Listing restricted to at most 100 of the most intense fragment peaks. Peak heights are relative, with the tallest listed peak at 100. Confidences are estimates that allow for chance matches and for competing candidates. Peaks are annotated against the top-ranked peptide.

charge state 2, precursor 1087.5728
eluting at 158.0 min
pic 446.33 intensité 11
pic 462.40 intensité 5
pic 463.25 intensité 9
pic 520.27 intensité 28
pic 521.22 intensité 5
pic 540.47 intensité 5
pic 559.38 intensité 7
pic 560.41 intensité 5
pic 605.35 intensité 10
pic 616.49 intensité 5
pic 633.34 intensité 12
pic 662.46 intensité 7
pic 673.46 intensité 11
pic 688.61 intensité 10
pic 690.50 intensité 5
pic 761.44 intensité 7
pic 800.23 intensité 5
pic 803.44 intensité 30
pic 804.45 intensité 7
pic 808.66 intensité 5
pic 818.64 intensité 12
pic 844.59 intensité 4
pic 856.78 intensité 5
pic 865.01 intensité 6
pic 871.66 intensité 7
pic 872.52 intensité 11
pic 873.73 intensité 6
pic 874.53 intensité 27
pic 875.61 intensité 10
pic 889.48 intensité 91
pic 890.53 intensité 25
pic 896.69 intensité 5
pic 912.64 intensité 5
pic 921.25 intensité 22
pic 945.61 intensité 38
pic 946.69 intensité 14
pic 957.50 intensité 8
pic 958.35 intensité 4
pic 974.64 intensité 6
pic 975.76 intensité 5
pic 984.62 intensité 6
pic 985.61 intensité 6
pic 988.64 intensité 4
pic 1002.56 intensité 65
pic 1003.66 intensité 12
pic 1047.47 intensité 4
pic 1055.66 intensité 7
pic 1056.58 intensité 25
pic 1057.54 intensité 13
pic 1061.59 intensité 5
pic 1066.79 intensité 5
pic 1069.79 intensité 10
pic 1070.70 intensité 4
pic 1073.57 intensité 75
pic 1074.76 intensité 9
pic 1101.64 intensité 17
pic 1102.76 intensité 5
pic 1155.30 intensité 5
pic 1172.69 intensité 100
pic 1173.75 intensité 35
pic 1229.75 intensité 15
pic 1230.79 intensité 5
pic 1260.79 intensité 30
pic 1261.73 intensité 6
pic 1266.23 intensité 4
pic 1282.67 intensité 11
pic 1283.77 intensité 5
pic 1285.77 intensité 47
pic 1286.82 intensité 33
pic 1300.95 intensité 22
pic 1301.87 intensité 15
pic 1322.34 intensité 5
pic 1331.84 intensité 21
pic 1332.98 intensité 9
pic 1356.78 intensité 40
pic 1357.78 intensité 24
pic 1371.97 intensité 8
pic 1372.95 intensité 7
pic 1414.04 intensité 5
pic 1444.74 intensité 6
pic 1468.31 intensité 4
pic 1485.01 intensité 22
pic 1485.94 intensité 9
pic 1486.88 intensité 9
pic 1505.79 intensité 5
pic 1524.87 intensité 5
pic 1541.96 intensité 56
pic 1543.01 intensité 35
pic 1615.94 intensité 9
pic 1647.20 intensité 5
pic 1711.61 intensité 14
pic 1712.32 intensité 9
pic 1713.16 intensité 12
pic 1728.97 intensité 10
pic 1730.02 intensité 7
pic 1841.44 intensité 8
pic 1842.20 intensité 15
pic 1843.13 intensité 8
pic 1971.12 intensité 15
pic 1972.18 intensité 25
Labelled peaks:
y4	446.33
y5	559.38
y6	688.61
y7	803.44
y8	874.53
y9	945.61
y10	1073.57
y11	1172.69
y12	1285.77
y13	1356.78
y14	1485.01
y15	1541.96
y17²⁺	856.78
y18²⁺	921.25
b3	463.25
b4	520.27
b5	633.34
b6	690.50
b8	889.48
b9	1002.56
b10	1101.64
b11	1229.75
b14	1486.88
b15	1615.94
b16	1728.97
b18	1971.12
y10-H2O	1055.66
y10-NH3	1056.58
y15-NH3	1524.87
b8-NH3	872.52
b9-H2O	984.62
b9-NH3	985.61
b12-H2O	1282.67
a5	605.35
a6	662.46
a9	974.64
b4+i	521.22
y7+i	804.45
y8+i	875.61
b8+i	890.53
y9+i	946.69
b9+i	1003.66
y10-NH3+i	1057.54
y10+i	1074.76
b10+i	1102.76
y11+i	1173.75
b11+i	1230.79
y12+i	1286.82
y13+i	1357.78
y14+i	1485.94
y15+i	1543.01
b16+i	1730.02
Match: [+57.0215]-LYEGIGQAIVQAADEILEGK, low, 60%; or other, low, 40%

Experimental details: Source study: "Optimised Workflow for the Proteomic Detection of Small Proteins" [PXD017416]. The biological source of the sample is Bacillus subtilis subsp. subtilis str. 168. Conditions of this sample: strain: 168 trp+; material: cells; extract: trypsin digest; method: LTQ Orbitrap Elite, CID. The enzyme used for digestion was trypsin. Fragmented using CID. Fragment m/z values are accurate only to about 0.5.